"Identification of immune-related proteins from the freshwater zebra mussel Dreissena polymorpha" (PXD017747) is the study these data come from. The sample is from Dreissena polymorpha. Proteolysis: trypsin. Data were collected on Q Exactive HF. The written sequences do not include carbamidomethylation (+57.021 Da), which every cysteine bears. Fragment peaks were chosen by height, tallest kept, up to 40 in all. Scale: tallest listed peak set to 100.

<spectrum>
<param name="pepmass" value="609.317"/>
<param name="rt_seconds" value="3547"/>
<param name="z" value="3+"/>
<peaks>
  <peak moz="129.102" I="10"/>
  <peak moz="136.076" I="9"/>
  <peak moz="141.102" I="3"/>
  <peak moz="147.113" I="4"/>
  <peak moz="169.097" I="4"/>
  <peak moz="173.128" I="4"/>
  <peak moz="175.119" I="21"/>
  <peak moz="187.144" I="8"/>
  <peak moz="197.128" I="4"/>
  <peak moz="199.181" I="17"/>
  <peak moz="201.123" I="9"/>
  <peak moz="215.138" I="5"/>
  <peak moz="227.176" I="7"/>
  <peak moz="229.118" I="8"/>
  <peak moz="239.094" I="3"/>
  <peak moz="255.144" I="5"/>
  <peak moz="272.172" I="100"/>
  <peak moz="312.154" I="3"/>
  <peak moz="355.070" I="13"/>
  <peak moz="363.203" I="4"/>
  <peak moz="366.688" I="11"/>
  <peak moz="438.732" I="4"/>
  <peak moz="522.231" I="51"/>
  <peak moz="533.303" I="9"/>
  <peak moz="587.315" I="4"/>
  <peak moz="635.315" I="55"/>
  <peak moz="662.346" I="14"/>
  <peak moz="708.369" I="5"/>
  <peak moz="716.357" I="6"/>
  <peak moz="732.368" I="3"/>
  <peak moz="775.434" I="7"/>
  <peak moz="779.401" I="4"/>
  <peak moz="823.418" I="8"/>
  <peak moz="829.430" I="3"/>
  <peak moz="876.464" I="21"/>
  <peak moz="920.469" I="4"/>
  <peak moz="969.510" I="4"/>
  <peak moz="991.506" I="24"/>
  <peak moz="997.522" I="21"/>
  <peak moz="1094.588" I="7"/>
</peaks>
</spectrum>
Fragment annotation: 175.119 [y1], 272.172 [y2], 587.315 [y5], 716.357 [y6], 1094.588 [y10], 522.231 [b4], 635.315 [b5], 732.368 [b6], 366.688 [b6(2+)], 255.144 [y2-NH3], 141.102 [internal PA-CO], 169.097 [internal PA], 173.128 [internal LS-CO], 201.123 [internal LS], 229.118 [internal DI], 363.203 [internal PPPA], 136.076 [Y immonium]
Sequence: RSYDIPPPALELSDPR (99%)
Chemical formula: C81H128N22O26
Calculated monoisotopic mass: 1824.9370 Da
Intensity explained: 60%
Cleavages seen: 7 of 15
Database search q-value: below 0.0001
Source protein: Phosphoglycerate mutase (DPMN_164016, A0A9D4ESX3)
Likely also present: LLDTLEGTSLR, 2+, precursor 609.34. Ions: 227.176 [b2], 533.303 [y5], 662.346 [y6], 775.434 [y7], 991.506 [y9]